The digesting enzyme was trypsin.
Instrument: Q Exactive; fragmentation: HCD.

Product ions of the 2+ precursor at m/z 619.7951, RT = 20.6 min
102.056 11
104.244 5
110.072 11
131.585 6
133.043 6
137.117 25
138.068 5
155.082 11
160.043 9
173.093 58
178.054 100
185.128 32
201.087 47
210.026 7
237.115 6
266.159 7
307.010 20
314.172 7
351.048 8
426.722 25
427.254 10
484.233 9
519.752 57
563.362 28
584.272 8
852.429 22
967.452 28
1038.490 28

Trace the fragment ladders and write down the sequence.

From precursor m/z 619.7951 and charge 2+, the neutral mass comes to 1237.576 Da.

Reading the y ions from the C-terminus, with water plus a proton (19.018) as the start:
y1 185.128: +166.110 = R(+10.01)
y2 314.172: +129.044 = E
y3 427.254: +113.082 = L/I
y4 563.362: +136.108 = K(+8.01)
y6 852.429: +289.067 = tentatively C(+57.02) + E, order unknown
y7 967.452: +115.023 = D
y8 1038.490: +71.038 = A
Subtracting the last y ion from MH+: 200.09 = tentatively A + E, order unknown

These singly charged ions give only part of the sequence: <gap 200.09>AD<gap 289.067>K[Label:13C(6)15N(2)]LER[Label:13C(6)15N(4)]. L stands for leucine or isoleucine, which have the same mass.

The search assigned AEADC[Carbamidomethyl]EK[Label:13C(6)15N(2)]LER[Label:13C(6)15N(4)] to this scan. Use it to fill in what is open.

AE accounts for the 200.09 gap (calc. 200.080).
C[Carbamidomethyl]E accounts for the 289.067 gap (calc. 289.073).
Calculated mass 1237.573 Da; observed 1237.576 Da.

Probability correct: 99%
Interpreted peaks: 173.093: a2 | 519.752: y8²⁺ | 201.087: b2 | 185.128: y1 | 967.452: y7 | 563.362: y4 | 1038.490: y8 | 426.722: y6²⁺ | 852.429: y6 | 102.056: Imm-E | 427.254: y3 | 484.233: y7²⁺ | 584.272: y9²⁺ | 266.159: EK[Label:13C(6)15N(2)] internal | 314.172: y2 | 133.043: Imm-C(cam)